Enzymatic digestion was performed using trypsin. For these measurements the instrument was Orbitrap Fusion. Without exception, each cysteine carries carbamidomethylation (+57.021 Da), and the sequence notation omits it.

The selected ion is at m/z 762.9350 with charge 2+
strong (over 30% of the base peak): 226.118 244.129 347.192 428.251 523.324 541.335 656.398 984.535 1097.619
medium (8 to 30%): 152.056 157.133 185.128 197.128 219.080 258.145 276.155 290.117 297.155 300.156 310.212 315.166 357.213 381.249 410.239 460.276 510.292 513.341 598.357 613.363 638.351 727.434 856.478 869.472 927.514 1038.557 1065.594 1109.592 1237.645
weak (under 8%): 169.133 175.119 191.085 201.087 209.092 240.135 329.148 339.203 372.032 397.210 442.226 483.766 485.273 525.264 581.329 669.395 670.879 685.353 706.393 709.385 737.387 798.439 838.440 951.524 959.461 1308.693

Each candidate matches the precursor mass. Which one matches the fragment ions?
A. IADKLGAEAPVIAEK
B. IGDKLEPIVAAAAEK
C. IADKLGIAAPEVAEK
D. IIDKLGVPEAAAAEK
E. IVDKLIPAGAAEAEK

Answer: A
Per candidate, the matched b and y ions number 22 for A, 3 for B, 13 for C, 3 for D and 3 for E.

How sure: 99%
Interpreted peaks:
157.13,a2
169.13,internal-PV-CO
185.13,b2
197.13,internal-PV
201.09,internal-AE
244.13,internal-DK
258.15,y2-H2O
276.16,y2
300.16,b3
310.21,internal-PVI
315.17,internal-ADK
329.15,internal-GAEA
347.19,y3
357.21,internal-DKL
381.25,internal-APVI
397.21,internal-EAPV
410.24,b4-H2O
428.25,b4
460.28,y4
483.77,b10++
510.29,internal-PVIAE
513.34,a5
523.32,b5-H2O
541.34,b5
581.33,b6-NH3
598.36,b6
613.36,y12++
656.40,y6
669.40,b7
670.88,y13++
706.39,y14++
727.43,y7
798.44,b8
856.48,y8
869.47,b9
927.51,y9
984.54,y10
1065.59,b11
1097.62,y11